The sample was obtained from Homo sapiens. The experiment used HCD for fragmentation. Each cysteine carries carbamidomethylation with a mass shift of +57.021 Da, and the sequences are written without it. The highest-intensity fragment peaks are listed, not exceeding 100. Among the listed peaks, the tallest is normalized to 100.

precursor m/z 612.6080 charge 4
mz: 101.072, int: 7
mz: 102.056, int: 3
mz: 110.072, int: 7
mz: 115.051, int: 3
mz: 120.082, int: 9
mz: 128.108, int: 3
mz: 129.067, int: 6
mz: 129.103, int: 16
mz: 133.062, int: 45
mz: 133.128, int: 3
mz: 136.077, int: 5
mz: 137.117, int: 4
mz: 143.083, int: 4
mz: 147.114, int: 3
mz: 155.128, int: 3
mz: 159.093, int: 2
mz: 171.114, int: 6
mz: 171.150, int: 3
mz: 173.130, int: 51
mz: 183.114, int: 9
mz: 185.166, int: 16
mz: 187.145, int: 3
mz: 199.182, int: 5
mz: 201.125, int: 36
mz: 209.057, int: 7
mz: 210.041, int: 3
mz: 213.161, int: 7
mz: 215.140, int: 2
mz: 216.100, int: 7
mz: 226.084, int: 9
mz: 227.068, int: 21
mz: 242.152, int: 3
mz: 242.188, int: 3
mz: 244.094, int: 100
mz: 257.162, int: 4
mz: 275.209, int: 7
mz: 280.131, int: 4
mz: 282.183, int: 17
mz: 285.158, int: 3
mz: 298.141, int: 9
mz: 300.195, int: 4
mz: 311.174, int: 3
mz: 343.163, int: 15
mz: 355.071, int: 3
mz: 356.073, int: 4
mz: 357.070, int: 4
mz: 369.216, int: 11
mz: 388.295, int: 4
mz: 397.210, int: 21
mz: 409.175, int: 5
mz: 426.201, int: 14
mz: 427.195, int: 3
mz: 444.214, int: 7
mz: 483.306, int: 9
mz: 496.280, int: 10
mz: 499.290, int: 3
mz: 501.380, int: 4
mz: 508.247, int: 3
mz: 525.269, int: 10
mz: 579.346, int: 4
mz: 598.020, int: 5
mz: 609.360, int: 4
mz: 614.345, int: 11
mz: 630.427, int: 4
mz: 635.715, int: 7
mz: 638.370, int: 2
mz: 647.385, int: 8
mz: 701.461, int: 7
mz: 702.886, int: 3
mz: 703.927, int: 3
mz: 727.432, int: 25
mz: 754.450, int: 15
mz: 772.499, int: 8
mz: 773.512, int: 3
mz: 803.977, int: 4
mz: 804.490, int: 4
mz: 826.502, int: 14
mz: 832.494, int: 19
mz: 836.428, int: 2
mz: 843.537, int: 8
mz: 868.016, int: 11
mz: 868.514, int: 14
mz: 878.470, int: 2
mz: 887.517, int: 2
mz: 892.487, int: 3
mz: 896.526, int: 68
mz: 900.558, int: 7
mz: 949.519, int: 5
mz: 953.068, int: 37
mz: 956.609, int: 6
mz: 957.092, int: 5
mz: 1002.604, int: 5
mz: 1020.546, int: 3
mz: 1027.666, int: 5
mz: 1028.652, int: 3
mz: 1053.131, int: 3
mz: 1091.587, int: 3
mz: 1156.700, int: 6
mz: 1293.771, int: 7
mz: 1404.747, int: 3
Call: DQVTVIGAGVTLHEALAAAELLKK [confident]
PTMs: none | Calculated mass: 2446.3795 Da | Mass error: +9.5 ppm | Intensity explained: 70% | Bonds covered: 20 of 23 | From protein: Transketolase (TKT, P29401) | Position in protein: 501-524 | Protein's organism: Homo sapiens | Residues whose order the peaks leave open: D1-Q2, G9-V10, A15-L16
What each peak is: 147.114 is y1, 275.209 is y2, 388.295 is y3, 501.380 is y4, 630.427 is y5, 701.461 is y6, 772.499 is y7, 843.537 is y8, 1027.666 is y10, 1156.700 is y11, 1293.771 is y12, 647.385 is y12(2+), 703.927 is y13(2+), 754.450 is y14(2+), 832.494 is y16(2+), 868.016 is y17(2+), 896.526 is y18(2+), 598.020 is y18(3+), 953.068 is y19(2+), 635.715 is y19(3+), 1002.604 is y20(2+), 1053.131 is y21(2+), 244.094 is b2, 343.163 is b3, 444.214 is b4, 129.103 is y1-H2O, 826.502 is y8-NH3, 887.517 is y18-H2O(2+), 226.084 is b2-H2O, 227.068 is b2-NH3, 426.201 is b4-H2O, 525.269 is b5-H2O, 216.100 is a2, 129.067 is int GA, 143.083 is int AA, 171.114 is int IG, 173.130 is int VT-CO, 183.114 is int VT-H2O, 185.166 is int VI-CO, 187.145 is int TL-CO, 201.125 is int VT, 213.161 is int VI, 215.140 is int TL, 242.152 is int IGA, 242.188 is int LK, 282.183 is int VTV-H2O, 285.158 is int GAGV, 300.195 is int VTV, 101.072 is imm Q, 102.056 is imm E, 110.072 is imm H, 868.514 is y17(2+)+i